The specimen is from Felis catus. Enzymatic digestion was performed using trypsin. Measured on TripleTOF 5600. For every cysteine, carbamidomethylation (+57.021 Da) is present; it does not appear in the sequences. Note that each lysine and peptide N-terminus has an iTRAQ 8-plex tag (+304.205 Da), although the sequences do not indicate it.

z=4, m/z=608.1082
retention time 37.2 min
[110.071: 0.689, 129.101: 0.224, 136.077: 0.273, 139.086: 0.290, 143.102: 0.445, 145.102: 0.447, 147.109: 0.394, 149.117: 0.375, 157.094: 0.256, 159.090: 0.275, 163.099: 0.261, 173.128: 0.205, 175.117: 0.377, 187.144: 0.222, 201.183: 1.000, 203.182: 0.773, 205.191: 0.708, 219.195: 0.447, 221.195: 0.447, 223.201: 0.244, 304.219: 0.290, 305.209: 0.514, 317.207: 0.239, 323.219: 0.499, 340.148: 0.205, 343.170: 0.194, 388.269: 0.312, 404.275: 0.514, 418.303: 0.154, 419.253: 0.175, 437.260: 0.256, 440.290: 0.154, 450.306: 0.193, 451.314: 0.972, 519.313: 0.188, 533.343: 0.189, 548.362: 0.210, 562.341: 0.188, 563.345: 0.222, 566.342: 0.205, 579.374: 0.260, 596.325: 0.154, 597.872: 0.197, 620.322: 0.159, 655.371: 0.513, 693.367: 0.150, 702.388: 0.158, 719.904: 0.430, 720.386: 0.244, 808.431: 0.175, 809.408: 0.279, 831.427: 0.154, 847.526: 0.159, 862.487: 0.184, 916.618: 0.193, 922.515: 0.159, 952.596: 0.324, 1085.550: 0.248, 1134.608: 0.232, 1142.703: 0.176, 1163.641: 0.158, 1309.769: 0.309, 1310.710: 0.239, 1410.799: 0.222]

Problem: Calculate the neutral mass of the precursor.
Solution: The expression (m/z − 1.00728) × 4 evaluates to 2428.404 Da.

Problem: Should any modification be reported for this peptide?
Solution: The answer is no.

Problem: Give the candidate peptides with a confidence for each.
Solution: SKQLEDELVSLQK (almost certain, 99%)

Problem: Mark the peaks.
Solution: y1 (451.314), y2 (579.374), b3 (952.596), b4++ (533.343), b5++ (597.872), b6 (1309.769), b6++ (655.371), b7++ (719.904), y2-NH3 (562.341), tag ion (305.209)

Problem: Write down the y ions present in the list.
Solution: y1 and y2.